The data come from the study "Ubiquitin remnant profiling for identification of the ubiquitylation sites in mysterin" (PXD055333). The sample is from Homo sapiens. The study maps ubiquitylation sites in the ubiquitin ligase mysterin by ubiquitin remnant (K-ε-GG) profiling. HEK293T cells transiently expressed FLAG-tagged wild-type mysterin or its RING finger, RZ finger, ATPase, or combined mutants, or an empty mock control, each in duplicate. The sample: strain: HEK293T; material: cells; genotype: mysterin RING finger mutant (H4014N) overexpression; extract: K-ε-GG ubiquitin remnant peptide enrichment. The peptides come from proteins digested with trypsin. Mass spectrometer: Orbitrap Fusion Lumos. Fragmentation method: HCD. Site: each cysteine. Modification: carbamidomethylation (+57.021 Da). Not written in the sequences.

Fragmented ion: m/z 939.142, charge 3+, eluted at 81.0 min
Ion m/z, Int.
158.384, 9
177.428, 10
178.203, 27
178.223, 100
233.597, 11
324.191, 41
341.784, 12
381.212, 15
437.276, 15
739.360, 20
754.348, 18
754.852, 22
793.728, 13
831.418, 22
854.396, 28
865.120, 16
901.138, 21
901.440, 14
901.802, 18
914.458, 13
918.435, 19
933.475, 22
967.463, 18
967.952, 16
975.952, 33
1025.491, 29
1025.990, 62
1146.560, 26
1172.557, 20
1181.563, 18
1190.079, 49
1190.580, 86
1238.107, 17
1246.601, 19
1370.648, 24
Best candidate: (-17.03)-QIVLSK(+114.04)VDQSLHTNTSLDAASEYAK
Confidence: firm, 99%
Other candidates: none
Modified residues: cyclisation to pyroglutamate on the N-terminus and a diglycine remnant of ubiquitin on K6
Chemical formula: C121H195N33O44
Monoisotopic mass: 2814.4036 Da
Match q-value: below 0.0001
Protein: Neurolysin, mitochondrial (NLN, Q9BYT8)
Location: 578-602
Neutral mass: 2814.404 Da
Fragment ions:
324.191  b3
381.212  y3
437.276  b4
739.360  y7
754.348  y14^2
754.852  y14^2 13C
831.418  y22^3
854.396  y8
918.435  y17^2
933.475  prec-NH3^3
967.463  y9
975.952  y18^2
1025.491  y19^2
1025.990  y19^2 13C
1146.560  y20^2
1181.563  y21-NH3^2
1190.079  y21^2
1190.580  y21^2 13C
1238.107  y22-NH3^2
1246.601  y22^2
1370.648  y13